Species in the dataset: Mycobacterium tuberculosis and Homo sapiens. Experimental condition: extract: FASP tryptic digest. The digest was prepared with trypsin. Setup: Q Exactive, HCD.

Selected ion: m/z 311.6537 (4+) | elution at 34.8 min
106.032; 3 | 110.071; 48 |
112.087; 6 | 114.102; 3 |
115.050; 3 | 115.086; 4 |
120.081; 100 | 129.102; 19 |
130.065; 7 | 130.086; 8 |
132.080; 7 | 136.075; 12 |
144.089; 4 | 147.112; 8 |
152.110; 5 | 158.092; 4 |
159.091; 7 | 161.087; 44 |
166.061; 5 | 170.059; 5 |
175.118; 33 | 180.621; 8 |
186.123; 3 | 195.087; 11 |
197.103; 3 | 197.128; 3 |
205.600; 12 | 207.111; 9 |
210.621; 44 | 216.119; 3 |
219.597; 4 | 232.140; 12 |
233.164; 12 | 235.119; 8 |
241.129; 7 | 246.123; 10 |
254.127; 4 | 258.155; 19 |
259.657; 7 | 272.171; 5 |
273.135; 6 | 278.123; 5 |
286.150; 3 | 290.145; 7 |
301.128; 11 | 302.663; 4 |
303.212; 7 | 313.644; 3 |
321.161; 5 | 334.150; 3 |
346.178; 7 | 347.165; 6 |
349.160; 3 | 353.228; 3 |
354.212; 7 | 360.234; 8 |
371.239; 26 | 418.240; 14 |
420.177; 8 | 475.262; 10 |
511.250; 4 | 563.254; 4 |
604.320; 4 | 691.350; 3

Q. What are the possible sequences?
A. PHYHSFDGRK - 0.95

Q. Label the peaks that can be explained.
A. 147.112: y1; 303.212: y2; 152.110: y2(2+); 360.234: y3; 180.621: y3(2+); 475.262: y4; 159.091: y4(3+); 235.119: b2; 129.102: y1-H2O; 130.086: y1-NH3; 604.320: y5-H2O; 302.663: y5-H2O(2+); 691.350: y6-H2O; 346.178: y6-H2O(2+); 110.071: immonium H; 112.087: immonium R-NH3; 120.081: immonium F; 136.075: immonium Y

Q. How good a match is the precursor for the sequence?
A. Calculated m/z: 311.6546; error: -3.0 ppm.

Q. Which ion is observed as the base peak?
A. m/z 120.081 is immonium F: the immonium ion of phenylalanine.

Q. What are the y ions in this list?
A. y1, y2, y3 and y4.